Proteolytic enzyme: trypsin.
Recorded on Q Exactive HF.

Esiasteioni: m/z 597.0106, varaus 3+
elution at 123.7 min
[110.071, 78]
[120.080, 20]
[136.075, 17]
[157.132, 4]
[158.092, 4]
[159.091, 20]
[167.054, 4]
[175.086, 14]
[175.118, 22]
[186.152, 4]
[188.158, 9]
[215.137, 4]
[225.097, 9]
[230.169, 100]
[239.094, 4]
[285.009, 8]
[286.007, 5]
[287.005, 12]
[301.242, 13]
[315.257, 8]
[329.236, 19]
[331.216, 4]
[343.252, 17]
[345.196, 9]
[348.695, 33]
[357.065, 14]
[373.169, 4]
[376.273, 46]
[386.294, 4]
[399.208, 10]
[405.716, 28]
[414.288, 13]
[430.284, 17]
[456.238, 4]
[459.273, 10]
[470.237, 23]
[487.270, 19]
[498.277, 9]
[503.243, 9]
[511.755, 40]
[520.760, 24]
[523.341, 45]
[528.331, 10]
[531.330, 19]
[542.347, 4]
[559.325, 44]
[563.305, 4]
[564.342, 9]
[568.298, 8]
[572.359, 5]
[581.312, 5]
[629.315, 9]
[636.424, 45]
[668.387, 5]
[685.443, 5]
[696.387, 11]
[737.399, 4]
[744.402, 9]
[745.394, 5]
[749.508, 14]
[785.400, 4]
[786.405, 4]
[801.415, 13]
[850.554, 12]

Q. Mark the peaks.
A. 376.273 y(1) +K[+229.1629]; 523.341 y(2) +F; 636.424 y(3) +L; 749.508 y(4) +I; 850.554 y(5) +T; 329.236 b(1) +[+229.1629]-V; 430.284 b(2) +T; 559.325 b(3) +E; 696.387 b(4) +H; 348.695 b(4)++; 405.716 b(5)++ +N; 470.237 b(6)++ +E; 520.760 b(7)++ +T; 511.755 b(7)-H2O++; 568.298 b(8)-H2O++; 301.242 a(1); 531.330 a(3); 668.387 a(4); 215.137 TI internal; 110.071 immonium H; 120.080 immonium F; 230.169 cleaved tag

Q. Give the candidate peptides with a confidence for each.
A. {"[+229.1629]-VTEHNETILFK[+229.1629]": 0.99}

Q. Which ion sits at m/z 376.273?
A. m/z 376.273 is due to y(1), that is, the last residue (K), charge 1+.

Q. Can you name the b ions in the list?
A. b1, b2, b3, b4, b5, b6 and b7.